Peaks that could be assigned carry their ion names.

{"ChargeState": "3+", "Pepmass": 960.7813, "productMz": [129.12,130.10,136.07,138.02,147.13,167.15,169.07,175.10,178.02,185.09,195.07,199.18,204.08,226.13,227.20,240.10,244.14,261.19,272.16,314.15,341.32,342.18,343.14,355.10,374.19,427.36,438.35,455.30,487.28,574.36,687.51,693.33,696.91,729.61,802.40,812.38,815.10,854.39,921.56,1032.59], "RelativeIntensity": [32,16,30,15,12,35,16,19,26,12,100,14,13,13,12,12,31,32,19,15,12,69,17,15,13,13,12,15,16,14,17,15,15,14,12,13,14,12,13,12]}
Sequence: no reliable match
Measured neutral mass: 2879.322 Da

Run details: The sample was prepared from Mus musculus. Run on Orbitrap Fusion Lumos. Fragment tolerance: 0.5 m/z.